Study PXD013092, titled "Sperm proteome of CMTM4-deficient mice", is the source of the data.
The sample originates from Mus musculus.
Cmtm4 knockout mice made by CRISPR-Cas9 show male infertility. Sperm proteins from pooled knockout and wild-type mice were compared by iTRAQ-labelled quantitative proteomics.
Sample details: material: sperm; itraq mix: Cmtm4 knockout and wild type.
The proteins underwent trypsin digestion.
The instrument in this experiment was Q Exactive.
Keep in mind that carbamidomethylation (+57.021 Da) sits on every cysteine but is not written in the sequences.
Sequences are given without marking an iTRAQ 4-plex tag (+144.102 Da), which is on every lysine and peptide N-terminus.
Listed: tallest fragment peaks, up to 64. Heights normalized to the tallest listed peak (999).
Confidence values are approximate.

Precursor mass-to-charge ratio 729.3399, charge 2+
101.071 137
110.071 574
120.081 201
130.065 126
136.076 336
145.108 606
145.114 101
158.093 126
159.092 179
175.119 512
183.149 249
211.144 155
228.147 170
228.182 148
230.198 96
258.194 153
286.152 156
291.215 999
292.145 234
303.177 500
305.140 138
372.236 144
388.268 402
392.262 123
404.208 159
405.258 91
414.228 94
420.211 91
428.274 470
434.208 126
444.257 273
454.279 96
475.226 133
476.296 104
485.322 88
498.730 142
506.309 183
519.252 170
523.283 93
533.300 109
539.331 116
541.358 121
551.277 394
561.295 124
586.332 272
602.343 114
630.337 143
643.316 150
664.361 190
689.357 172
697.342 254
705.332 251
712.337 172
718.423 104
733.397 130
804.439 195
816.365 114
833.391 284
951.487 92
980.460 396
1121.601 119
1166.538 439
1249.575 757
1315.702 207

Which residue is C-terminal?
Arginine [R].

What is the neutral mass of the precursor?
First m/z − 1.00728, then × 2: 1456.665 Da.

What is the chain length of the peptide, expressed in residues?
A total of 9 residues.

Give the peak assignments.
y1 +R 175.119; y2 +Q 303.177; y4 +SE 519.252; y5 +W 705.332; y6 +Q 833.391; y7 +F 980.460; y8 +W 1166.538; b1 +M(ox) 292.145; y1-NH3 158.093; y2-NH3 286.152; y6-NH3 816.365; b2-CH4SO 414.228; b3-CH4SO 561.295; b4-CH4SO 689.357; parent-CH4SO 2+ 697.342; imm(Q) 101.071; imm(F) 120.081; imm(W) 159.092; whole tag 145.108

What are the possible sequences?
* M(ox)WFQWSEQR [very strong]

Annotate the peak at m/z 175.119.
The ion observed at m/z 175.119 is y1. It represents the last residue (R), charge 1+.

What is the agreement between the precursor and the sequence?
m/z calculated: 729.3413. Resulting error: -1.9 ppm.